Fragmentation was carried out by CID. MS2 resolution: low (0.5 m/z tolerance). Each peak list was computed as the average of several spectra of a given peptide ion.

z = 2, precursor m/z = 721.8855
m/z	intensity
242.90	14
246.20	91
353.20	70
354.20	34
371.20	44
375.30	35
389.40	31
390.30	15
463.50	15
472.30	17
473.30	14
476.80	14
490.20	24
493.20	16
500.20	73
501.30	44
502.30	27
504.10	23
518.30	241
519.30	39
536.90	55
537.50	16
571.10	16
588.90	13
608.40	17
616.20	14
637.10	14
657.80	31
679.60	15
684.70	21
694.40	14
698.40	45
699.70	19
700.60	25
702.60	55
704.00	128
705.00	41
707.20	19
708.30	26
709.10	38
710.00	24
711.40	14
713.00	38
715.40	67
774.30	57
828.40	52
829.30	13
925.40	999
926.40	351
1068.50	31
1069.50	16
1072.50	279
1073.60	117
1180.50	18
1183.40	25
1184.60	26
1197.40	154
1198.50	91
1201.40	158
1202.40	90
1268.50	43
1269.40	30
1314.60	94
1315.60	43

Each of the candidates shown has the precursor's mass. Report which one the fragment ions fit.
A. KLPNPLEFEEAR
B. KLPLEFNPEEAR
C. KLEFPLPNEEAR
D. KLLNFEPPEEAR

The peptide is KLEFPLPNEEAR (C). Matched b and y ion counts: 10 for A, 10 for B, 17 for C and 11 for D.

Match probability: 99%
Labelled peaks: 925.40 y8 | 926.40 y8 iso1 | 1072.50 y9 | 518.30 b4 | 1201.40 y10 | 1197.40 b10 | 1073.60 y9 iso1 | 1314.60 y11 | 1198.50 b10 iso1 | 246.20 y2 | 1202.40 y10 iso1 | 500.20 b4-H2O | 353.20 b3-H2O | 715.40 y6 | 536.90 y9++ | 828.40 y7 | 371.20 b3 | 1315.60 y11 iso1 | 1268.50 b11 | 519.30 b4 iso1 | 713.00 precursor-H2O++ | 375.30 y3 | 1068.50 b9 | 657.80 y11++ | 1269.40 b11 iso1 | 1184.60 y10-NH3 | 490.20 a4 | 504.10 y4 | 1069.50 b9 iso1 | 829.30 y7 iso1